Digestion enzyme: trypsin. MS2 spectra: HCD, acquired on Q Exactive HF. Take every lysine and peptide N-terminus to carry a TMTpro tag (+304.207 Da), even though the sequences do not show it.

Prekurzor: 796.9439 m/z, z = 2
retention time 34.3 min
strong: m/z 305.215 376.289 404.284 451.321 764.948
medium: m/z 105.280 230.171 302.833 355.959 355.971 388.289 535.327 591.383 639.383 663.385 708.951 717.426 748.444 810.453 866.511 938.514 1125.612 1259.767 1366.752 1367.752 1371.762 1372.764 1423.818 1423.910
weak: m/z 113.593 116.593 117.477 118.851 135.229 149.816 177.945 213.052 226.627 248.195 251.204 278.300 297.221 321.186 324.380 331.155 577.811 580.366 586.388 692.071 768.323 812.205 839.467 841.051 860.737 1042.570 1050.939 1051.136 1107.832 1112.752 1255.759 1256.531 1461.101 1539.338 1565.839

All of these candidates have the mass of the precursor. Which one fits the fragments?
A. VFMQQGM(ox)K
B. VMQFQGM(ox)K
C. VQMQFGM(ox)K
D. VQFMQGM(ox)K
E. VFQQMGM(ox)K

B.

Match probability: 98%
Annotated peaks: 404.28 = b1+; 376.29 = a1+; 451.32 = y1+; 305.22 = cleaved tag; 764.95 = prec-CH4SO++; 663.39 = b3+; 1125.61 = y7-CH4SO+; 591.38 = y3-CH4SO+; 535.33 = b2+; 866.51 = y5-CH4SO+; 938.51 = b5+; 810.45 = b4+